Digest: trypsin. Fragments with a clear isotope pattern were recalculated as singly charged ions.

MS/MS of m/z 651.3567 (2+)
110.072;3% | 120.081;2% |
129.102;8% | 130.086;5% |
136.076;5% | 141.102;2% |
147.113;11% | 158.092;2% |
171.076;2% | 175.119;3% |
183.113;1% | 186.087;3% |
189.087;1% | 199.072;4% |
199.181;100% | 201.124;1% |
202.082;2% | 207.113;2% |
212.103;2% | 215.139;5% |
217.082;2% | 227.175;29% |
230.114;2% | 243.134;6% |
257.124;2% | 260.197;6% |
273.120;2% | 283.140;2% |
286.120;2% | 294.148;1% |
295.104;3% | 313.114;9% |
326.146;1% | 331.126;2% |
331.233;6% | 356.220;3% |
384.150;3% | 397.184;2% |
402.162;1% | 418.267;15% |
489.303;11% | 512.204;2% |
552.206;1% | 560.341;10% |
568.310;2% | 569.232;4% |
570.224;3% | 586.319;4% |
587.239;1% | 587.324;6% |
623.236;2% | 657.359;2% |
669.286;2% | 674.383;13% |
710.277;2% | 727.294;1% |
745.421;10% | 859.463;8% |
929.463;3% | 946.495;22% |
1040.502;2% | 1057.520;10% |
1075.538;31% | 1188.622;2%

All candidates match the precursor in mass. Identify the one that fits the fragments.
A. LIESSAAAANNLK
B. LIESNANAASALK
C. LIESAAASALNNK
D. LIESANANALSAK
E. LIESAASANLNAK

B

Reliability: 0.99
Assigned peaks:
  147.113 y1 +K
  260.197 y2 +L
  331.233 y3 +A
  418.267 y4 +S
  489.303 y5 +A
  560.341 y6 +A
  674.383 y7 +N
  745.421 y8 +A
  859.463 y9 +N
  946.495 y10 +S
  1075.538 y11 +E
  1188.622 y12 +I
  227.175 b2 +LI
  356.220 b3 +E
  129.102 y1-H2O
  130.086 y1-NH3
  657.359 y7-NH3
  929.463 y10-NH3
  1057.520 y11-H2O
  199.181 a2
  158.092 int. NA-CO
  186.087 int. NA
  189.087 int. ES-CO
  199.072 int. ES-H2O
  202.082 int. SN
  212.103 int. AAS-H2O
  215.139 int. IE-CO
  217.082 int. ES
  230.114 int. AAS
  243.134 int. IE
  257.124 int. ANA
  273.120 int. SNA
  313.114 int. ESN-H2O
  331.126 int. ESN
  402.162 int. ESNA